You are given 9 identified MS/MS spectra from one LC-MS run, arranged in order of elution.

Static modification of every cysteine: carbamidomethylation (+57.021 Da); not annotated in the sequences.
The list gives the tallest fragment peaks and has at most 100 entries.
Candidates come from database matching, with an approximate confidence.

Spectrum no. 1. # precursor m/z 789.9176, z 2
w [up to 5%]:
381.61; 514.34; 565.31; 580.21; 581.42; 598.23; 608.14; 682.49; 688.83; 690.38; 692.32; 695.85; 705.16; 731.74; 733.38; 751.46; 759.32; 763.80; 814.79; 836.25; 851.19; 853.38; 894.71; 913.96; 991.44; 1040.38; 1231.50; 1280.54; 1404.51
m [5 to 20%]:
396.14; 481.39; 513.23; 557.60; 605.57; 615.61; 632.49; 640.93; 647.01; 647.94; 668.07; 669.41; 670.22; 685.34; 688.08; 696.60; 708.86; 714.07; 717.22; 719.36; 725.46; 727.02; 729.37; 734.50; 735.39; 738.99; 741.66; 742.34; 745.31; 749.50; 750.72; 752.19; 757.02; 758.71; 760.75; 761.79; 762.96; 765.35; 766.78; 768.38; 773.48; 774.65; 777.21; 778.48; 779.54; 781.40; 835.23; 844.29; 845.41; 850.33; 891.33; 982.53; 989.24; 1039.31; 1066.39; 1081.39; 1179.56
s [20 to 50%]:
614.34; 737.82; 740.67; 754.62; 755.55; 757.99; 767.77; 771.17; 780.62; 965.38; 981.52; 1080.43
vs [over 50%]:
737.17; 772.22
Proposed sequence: IGQTVVHDDTPQIR
Confidence in the match: almost certain, 99%
Chemical formula: C67H111N21O23 | Theoretical neutral mass: 1577.8162 Da | Precursor mass error: +2.8 ppm | Source protein: Large ribosomal subunit protein uL30 (rpmD, A0A0U3FNC3) | Order not fixed by the main ion series: G2-Q3, P11-R14
Ions assigned:
| m/z | ion |
|---|---|
| 513.23 | y4 |
| 614.34 | y5 |
| 729.37 | y6 |
| 844.29 | y7 |
| 981.52 | y8 |
| 1080.43 | y9 |
| 1179.56 | y10 |
| 1280.54 | y11 |
| 640.93 | y11^2+ |
| 733.38 | y13^2+ |
| 598.23 | b6 |
| 735.39 | b7 |
| 850.33 | b8 |
| 965.38 | b9 |
| 1066.39 | b10 |
| 580.21 | b6-H2O |
| 780.62 | prec-H2O^2+ |
| 514.34 | y4 13C |
| 845.41 | y7 13C |
| 982.53 | y8 13C |
| 1081.39 | y9 13C |

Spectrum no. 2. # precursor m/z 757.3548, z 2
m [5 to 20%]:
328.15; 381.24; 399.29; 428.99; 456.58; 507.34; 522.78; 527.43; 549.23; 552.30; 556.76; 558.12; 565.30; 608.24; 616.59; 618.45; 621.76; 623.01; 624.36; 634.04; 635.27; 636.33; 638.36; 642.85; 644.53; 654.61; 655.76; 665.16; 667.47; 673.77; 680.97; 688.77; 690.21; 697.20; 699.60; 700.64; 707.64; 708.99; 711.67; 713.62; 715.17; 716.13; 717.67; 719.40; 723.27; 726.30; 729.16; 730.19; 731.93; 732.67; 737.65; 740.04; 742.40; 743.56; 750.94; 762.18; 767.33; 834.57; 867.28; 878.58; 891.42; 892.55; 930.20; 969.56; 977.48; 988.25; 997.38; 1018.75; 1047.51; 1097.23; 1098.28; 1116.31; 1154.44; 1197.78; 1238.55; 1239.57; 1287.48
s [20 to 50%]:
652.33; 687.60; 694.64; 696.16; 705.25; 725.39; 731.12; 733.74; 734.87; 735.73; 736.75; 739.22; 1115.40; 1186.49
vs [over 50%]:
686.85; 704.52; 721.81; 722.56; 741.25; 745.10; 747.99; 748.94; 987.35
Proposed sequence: LLTAQGYSDSSDEK
Confidence in the match: almost certain, 99%
Chemical formula: C63H100N16O27 | Theoretical neutral mass: 1512.6944 Da | Precursor mass error: +0.4 ppm | Order not fixed by the main ion series: S10-D12, E13-K14
Ions assigned:
| m/z | ion |
|---|---|
| 565.30 | y5 |
| 767.33 | y7 |
| 930.20 | y8 |
| 987.35 | y9 |
| 1115.40 | y10 |
| 1186.49 | y11 |
| 1287.48 | y12 |
| 644.53 | y12^2+ |
| 328.15 | b3 |
| 399.29 | b4 |
| 527.43 | b5 |
| 834.57 | b8 |
| 1238.55 | b12 |
| 381.24 | b4-H2O |
| 747.99 | prec-H2O^2+ |
| 988.25 | y9 13C |
| 1116.31 | y10 13C |

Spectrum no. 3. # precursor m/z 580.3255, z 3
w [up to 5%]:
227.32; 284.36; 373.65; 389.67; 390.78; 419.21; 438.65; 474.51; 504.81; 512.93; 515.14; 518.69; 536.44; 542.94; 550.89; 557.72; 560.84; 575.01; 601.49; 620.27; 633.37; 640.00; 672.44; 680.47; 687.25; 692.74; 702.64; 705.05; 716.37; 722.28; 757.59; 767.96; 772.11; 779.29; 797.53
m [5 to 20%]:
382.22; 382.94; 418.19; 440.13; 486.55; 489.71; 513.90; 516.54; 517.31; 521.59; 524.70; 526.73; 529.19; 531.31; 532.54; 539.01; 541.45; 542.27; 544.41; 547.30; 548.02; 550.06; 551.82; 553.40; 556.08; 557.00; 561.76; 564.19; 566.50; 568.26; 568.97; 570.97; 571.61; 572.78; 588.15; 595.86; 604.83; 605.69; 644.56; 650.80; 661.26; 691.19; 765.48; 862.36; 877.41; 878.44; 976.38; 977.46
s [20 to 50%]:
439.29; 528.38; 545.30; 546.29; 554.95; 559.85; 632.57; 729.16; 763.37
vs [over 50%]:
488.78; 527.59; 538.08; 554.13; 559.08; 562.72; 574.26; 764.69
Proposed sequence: VPVRPTNIVMTINER
Confidence in the match: almost certain, 99%
Chemical formula: C75H131N23O22S | Theoretical neutral mass: 1737.9560 Da | Precursor mass error: -0.7 ppm | Order not fixed by the main ion series: V1-T6, I8-V9, N13-R15
Ions assigned:
| m/z | ion |
|---|---|
| 418.19 | y3 |
| 531.31 | y4 |
| 632.57 | y5 |
| 763.37 | y6 |
| 545.30 | y9^2+ |
| 764.69 | b7 |
| 419.21 | y3 13C |

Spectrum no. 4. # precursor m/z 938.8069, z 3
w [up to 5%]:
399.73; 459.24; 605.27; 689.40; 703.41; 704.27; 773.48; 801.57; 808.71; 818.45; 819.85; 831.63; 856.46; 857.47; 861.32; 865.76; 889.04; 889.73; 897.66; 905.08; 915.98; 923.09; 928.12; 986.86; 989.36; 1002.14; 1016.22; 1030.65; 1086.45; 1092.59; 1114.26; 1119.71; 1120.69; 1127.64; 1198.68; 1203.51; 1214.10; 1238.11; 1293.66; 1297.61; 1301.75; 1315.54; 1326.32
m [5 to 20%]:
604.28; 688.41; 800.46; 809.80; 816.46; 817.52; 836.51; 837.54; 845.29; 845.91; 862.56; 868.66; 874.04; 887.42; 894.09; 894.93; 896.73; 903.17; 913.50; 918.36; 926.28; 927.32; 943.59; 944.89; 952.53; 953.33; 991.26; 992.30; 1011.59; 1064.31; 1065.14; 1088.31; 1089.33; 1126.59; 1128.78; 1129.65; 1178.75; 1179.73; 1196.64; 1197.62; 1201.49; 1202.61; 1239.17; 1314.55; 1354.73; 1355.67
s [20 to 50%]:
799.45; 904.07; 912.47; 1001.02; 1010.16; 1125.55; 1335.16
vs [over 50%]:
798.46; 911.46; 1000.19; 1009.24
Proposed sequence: IVQSMEKPGDNCTGTADVLPLEAQIK
Confidence in the match: almost certain, 99%
Chemical formula: C119H200N32O42S2 | Theoretical neutral mass: 2813.3939 Da | Precursor mass error: +1.8 ppm | Order not fixed by the main ion series: I1-V2, Q3-M5, P8-G9, D10-T13, P20-E22, A23-K26
Ions assigned:
| m/z | ion |
|---|---|
| 459.24 | y4 |
| 798.46 | y7 |
| 911.46 | y8 |
| 1125.55 | y10 |
| 1196.64 | y11 |
| 1297.61 | y12 |
| 1354.73 | y13 |
| 923.09 | y17^2+ |
| 1000.19 | y19^2+ |
| 1064.31 | y20^2+ |
| 1128.78 | y21^2+ |
| 1301.75 | y24^2+ |
| 688.41 | b6 |
| 816.46 | b7 |
| 809.80 | b15^2+ |
| 903.17 | b17^2+ |
| 1009.24 | b19^2+ |
| 836.51 | b16-H2O^2+ |
| 894.09 | b17-H2O^2+ |
| 943.59 | b18-H2O^2+ |
| 952.53 | b18^2+ or b9-H2O |
| 689.40 | b6 13C |
| 799.45 | y7 13C |
| 912.47 | y8 13C |
| 1126.59 | y10 13C |

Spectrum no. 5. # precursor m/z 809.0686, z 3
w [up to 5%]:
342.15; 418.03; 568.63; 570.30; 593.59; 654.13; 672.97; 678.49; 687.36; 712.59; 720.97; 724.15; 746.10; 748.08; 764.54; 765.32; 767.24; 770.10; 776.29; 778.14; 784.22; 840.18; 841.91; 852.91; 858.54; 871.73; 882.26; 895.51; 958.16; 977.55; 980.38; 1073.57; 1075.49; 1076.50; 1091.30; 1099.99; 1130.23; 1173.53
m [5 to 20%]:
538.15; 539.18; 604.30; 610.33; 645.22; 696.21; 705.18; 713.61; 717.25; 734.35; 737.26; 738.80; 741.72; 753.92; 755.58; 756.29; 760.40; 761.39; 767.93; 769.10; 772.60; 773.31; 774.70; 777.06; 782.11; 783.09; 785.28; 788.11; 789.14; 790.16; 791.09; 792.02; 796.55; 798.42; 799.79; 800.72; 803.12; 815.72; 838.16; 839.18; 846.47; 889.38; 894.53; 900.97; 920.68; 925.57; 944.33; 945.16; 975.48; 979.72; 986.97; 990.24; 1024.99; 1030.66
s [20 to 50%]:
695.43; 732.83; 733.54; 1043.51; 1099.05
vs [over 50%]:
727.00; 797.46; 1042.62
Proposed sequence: NDHTAVIENVEEVELEAETKR
Confidence in the match: almost certain, 99%
Chemical formula: C101H165N29O40 | Theoretical neutral mass: 2424.1769 Da | Precursor mass error: +2.9 ppm | Order not fixed by the main ion series: N1-D2, H3-T4, I7-E8, N9-V13, A17-R21
Ions assigned:
| m/z | ion |
|---|---|
| 604.30 | y5 |
| 733.54 | y6 |
| 846.47 | y7 |
| 975.48 | y8 |
| 773.31 | y13^2+ |
| 894.53 | y15^2+ |
| 944.33 | y16^2+ |
| 979.72 | y17^2+ |
| 1099.05 | y19^2+ |
| 732.83 | y19^3+ |
| 803.12 | prec-H2O^3+ |

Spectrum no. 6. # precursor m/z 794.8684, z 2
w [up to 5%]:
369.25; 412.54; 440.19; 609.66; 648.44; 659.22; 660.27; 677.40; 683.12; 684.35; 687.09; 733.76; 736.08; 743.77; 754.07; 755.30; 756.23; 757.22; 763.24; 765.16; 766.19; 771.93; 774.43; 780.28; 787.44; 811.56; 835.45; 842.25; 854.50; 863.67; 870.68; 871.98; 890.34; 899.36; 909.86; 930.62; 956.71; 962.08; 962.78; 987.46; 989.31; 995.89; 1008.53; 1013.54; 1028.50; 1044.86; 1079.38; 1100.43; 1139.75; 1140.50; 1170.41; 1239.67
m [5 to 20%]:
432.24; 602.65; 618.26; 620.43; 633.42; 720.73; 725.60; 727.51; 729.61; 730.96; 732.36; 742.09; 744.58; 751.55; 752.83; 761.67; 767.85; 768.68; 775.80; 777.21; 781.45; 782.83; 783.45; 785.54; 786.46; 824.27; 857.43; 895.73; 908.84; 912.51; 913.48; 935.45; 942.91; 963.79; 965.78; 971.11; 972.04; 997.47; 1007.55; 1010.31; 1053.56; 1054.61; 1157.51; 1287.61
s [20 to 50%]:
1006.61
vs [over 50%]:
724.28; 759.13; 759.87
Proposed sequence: TAEFDIMYGEGISR
Confidence in the match: highly likely, 90%
Chemical formula: C69H105N17O24S | Theoretical neutral mass: 1587.7239 Da | Precursor mass error: -1.0 ppm | Source protein: Protein RecA (recA, A0ABT5UK38) | Order not fixed by the main ion series: T1-E3, F4-I6, G11-R14
Ions assigned:
| m/z | ion |
|---|---|
| 432.24 | y4 |
| 618.26 | y6 |
| 781.45 | y7 |
| 912.51 | y8 |
| 1287.61 | y11 |
| 677.40 | b6 |
| 1028.50 | b9 |
| 1157.51 | b10 |
| 659.22 | b6-H2O |
| 913.48 | y8 13C |

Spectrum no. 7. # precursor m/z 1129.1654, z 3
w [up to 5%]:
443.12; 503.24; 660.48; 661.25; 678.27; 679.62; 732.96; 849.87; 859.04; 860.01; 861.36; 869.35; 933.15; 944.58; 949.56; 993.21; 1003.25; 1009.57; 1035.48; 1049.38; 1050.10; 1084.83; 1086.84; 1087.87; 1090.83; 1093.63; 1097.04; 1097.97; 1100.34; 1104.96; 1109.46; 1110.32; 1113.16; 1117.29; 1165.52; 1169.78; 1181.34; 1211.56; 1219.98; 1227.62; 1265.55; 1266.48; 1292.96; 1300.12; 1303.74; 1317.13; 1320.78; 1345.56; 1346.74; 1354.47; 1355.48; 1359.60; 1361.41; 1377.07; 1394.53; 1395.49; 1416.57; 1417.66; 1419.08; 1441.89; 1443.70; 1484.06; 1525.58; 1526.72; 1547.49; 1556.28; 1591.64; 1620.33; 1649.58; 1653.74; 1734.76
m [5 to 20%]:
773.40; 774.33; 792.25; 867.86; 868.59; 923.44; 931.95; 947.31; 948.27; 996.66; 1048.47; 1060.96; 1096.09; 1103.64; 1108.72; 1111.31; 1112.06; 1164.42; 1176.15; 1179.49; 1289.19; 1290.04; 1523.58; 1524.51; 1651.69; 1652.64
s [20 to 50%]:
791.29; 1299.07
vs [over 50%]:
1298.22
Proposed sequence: QYQEEIPFETEEQPTDELMTGEEEEVQK
Confidence in the match: almost certain, 99%
Chemical formula: C144H217N33O59S | Theoretical neutral mass: 3384.4715 Da | Precursor mass error: +0.8 ppm | Order not fixed by the main ion series: Q1-E5, P7-F8, P14-L18, G21-E24, E25-K28
Ions assigned:
| m/z | ion |
|---|---|
| 503.24 | y4 |
| 947.31 | y8 |
| 1048.47 | y9 |
| 1179.49 | y10 |
| 1734.76 | y15 |
| 867.86 | y15^2+ |
| 931.95 | y16^2+ |
| 1060.96 | y18^2+ |
| 1176.15 | y20^2+ |
| 1298.22 | y22^2+ |
| 1354.47 | y23^2+ |
| 791.29 | b6 |
| 1035.48 | b8 |
| 1164.42 | b9 |
| 1394.53 | b11 |
| 1523.58 | b12 |
| 1651.69 | b13 |
| 1219.98 | b20^2+ |
| 1289.19 | y22-H2O^2+ |
| 661.25 | b5-NH3 |
| 773.40 | b6-H2O |
| 774.33 | b6-NH3 |
| 792.25 | b6 13C |
| 1049.38 | y9 13C |
| 1165.52 | b9 13C |
| 1524.51 | b12 13C |
| 1652.64 | b13 13C |

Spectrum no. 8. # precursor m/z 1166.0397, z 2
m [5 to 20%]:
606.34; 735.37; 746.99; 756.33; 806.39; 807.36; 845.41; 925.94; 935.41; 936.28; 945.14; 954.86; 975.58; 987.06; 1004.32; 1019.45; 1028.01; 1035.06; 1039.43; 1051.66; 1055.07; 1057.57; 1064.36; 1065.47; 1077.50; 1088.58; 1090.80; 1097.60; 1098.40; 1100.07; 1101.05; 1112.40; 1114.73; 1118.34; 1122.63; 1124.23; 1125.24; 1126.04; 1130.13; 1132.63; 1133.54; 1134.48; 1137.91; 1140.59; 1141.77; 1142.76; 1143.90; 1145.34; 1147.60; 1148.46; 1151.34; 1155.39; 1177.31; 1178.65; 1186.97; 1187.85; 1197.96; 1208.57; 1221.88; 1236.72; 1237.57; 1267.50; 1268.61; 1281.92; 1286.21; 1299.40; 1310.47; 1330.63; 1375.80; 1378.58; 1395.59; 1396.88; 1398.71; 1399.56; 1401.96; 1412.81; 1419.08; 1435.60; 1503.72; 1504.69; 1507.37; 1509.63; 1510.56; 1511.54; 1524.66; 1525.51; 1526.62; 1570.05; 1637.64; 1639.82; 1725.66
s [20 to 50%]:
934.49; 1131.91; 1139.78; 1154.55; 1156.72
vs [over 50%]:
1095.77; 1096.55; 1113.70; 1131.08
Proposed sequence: YLCADALEQLGYQAESGTWR
Confidence in the match: highly likely, 90%
Chemical formula: C102H151N27O34S | Theoretical neutral mass: 2330.0637 Da | Precursor mass error: +0.5 ppm | Order not fixed by the main ion series: Y1-L2, C3-A6, G11-Y12, S16-R20
Ions assigned:
| m/z | ion |
|---|---|
| 606.34 | y5 |
| 735.37 | y6 |
| 806.39 | y7 |
| 934.49 | y8 |
| 1154.55 | y10 |
| 1267.50 | y11 |
| 1395.59 | y12 |
| 1524.66 | y13 |
| 1637.64 | y14 |
| 1028.01 | y18^2+ |
| 807.36 | b7 |
| 936.28 | b8 |
| 1064.36 | b9 |
| 1725.66 | b15 |
| 1378.58 | y12-NH3 |
| 935.41 | y8 13C |
| 1155.39 | y10 13C |
| 1268.61 | y11 13C |
| 1525.51 | y13 13C |

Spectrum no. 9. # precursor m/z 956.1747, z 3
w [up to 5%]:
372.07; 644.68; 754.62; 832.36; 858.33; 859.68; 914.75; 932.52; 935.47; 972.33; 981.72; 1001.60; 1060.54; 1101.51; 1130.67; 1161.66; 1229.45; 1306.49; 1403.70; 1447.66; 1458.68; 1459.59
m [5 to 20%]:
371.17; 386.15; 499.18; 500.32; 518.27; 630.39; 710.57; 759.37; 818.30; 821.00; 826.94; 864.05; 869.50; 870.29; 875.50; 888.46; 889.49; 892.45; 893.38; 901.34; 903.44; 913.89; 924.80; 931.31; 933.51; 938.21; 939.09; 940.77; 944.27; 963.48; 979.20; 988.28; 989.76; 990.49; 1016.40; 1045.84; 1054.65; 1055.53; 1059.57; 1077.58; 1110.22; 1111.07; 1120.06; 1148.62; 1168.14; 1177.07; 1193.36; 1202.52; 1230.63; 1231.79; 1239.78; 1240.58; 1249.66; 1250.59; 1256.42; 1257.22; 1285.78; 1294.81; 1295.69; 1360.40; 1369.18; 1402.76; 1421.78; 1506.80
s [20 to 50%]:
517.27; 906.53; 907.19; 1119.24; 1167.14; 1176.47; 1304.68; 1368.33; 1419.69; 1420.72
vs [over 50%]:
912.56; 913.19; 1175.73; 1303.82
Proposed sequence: QNLPVNLIANATGLSETEIEELKQEL
Confidence in the match: almost certain, 99%
Chemical formula: C124H208N32O45 | Theoretical neutral mass: 2865.4971 Da | Precursor mass error: +1.8 ppm | Order not fixed by the main ion series: Q1-L3, P4-I8, G13-L14, T17-E18
Ions assigned:
| m/z | ion |
|---|---|
| 517.27 | y4 |
| 630.39 | y5 |
| 759.37 | y6 |
| 888.46 | y7 |
| 1001.60 | y8 |
| 1447.66 | y12 |
| 988.28 | y18^2+ |
| 1256.42 | y23^2+ |
| 892.45 | b8 |
| 963.48 | b9 |
| 1077.58 | b10 |
| 1148.62 | b11 |
| 1249.66 | b12 |
| 1419.69 | b14 |
| 710.57 | b14^2+ |
| 1506.80 | b15 |
| 818.30 | b16^2+ |
| 933.51 | b18^2+ |
| 1054.65 | b20^2+ |
| 1119.24 | b21^2+ |
| 1175.73 | b22^2+ |
| 1239.78 | b23^2+ |
| 1303.82 | b24^2+ |
| 1368.33 | b25^2+ |
| 499.18 | y4-H2O |
| 875.50 | b8-NH3 |
| 1059.57 | b10-H2O |
| 1110.22 | b21-H2O^2+ |
| 1230.63 | b23-H2O^2+ |
| 1294.81 | b24-H2O^2+ |
| 518.27 | y4 13C |
| 889.49 | y7 13C |
| 1250.59 | b12 13C |
| 1420.72 | b14 13C |

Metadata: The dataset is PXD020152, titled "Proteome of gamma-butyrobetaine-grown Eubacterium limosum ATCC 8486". Sample organism: Eubacterium limosum. Cells lysed (RIPA, urea/thiourea), TCA precipitated, reduced, alkylated, trypsin digested; online 2D LC (high-pH C18 in 8 fractions, then low-pH C18) on Orbitrap Fusion, data-dependent MS/MS. Recorded for this sample: strain: ATCC 8486; genome: CP019962.1; material: cells; treatment: gamma-butyrobetaine as growth substrate; dose: 50 mM; medium: defined anaerobic low salt medium. The proteins had been digested by trypsin. MS instrument: Orbitrap Fusion. Expect fragment mass errors of up to 0.5 m/z.